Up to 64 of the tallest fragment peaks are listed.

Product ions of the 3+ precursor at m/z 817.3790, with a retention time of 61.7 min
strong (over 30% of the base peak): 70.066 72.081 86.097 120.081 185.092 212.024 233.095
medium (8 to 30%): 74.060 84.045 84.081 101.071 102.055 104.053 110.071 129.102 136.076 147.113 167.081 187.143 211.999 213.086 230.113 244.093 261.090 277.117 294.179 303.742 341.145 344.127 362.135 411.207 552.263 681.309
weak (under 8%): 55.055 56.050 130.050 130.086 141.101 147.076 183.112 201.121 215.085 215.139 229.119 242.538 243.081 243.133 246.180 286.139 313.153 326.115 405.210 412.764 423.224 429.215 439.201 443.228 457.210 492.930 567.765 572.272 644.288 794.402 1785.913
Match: EMTLNDGHTFVAPDQLEEEFK - 0.90
Formula: C107H160N26O38S
Mass error: +1.8 ppm
Explained intensity: 75%
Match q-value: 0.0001
Fragment ions: 70.066 -> immonium P, 72.081 -> immonium V, 74.060 -> y1++, 84.045 -> immonium E-H2O, 84.081 -> immonium K-NH3, 86.097 -> immonium L/I, 101.071 -> immonium Q, 102.055 -> a1, 104.053 -> immonium M, 110.071 -> immonium H, 120.081 -> immonium F, 129.102 -> y1-H2O, 130.086 -> y1-NH3, 147.113 -> y1, 185.092 -> internal PD-CO, 187.143 -> internal TL-CO, 213.086 -> internal PD, 215.139 -> internal TL, 233.095 -> a2, 243.081 -> b2-H2O, 243.133 -> internal LE, 244.093 -> internal DQ, 261.090 -> b2, 277.117 -> internal EF, 294.179 -> y2, 341.145 -> internal PDQ, 344.127 -> b3-H2O, 362.135 -> b3, 405.210 -> y3-H2O, 423.224 -> y3, 457.210 -> b4-H2O, 552.263 -> y4, 567.765 -> y9++, 681.309 -> y5, 794.402 -> y6

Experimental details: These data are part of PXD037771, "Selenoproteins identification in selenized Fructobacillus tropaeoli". Sample origin: Fructobacillus tropaeoli. Recorded for this sample: strain: CRL 2034; material: cell-free extract; medium: MRSf; time: 24 h growth; extract: size-exclusion chromatography selenium peak fraction, trypsin digest. The proteins were cleaved with trypsin. Recorded with HCD fragmentation (instrument: Q Exactive HF).